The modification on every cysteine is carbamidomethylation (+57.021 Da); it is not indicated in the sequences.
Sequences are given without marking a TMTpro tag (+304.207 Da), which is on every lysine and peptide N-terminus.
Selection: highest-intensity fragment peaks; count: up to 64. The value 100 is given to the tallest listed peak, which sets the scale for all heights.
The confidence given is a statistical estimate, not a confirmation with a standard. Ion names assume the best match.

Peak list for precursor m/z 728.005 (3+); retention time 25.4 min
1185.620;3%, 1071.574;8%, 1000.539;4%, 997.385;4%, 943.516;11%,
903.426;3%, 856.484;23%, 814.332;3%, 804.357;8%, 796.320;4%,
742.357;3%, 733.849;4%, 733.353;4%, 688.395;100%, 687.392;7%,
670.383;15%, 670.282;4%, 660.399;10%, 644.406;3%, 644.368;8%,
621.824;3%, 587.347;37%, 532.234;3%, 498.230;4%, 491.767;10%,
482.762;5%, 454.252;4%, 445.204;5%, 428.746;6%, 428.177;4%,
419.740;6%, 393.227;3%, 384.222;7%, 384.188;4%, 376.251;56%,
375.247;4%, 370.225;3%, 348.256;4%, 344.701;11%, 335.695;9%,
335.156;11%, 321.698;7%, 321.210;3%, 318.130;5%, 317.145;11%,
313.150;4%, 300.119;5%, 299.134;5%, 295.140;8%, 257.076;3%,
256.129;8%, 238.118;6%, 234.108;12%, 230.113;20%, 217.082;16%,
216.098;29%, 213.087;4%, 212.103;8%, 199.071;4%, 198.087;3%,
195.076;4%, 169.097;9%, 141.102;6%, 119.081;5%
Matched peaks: 141.102 = int. PA-CO, 169.097 = int. PA, 212.103 = int. PN, 216.098 = y2-H2O, 217.082 = y2-NH3, 230.113 = int. QT, 234.108 = y2, 238.118 = int. PAS-H2O, 256.129 = int. PAS, 295.140 = int. PNT-H2O, 313.150 = int. PNT, 317.145 = y3-H2O, 318.130 = y3-NH3, 335.156 = y3, 348.256 = a1, 376.251 = b1, 384.188 = int. NTPA, 445.204 = y4-H2O, 498.230 = int. PASGAN, 532.234 = y5-H2O, 587.347 = b3, 660.399 = a4, 670.383 = b4-H2O, 688.395 = b4, 856.484 = b6, 943.516 = b7, 997.385 = y10, 1000.539 = b8, 1071.574 = b9, 1185.620 = b10
Match: APNTPASGANGDGSMSQTQS
Chance of being right: 99%
Close rivals: -
PTMs: only the fixed ones
Elemental formula: C80[13C]7H141N25[15N]2O36S
Bond coverage: 10 of 19
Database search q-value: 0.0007

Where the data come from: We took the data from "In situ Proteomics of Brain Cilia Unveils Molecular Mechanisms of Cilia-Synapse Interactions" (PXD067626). Derived from Mus musculus. Streptavidin bead enrichment of biotinylated proteins, on-bead trypsin digestion, TMTpro labelling, pooling, high-pH reversed-phase fractionation (6 or 12 fractions); nanoLC on Accucore C18 with FAIMS on Orbitrap Exploris 480 or Ascend, HCD MS2. The sample: extract: streptavidin-enriched biotinylated proteins. Enzymatic digestion was performed using trypsin. Peptides were fragmented with HCD.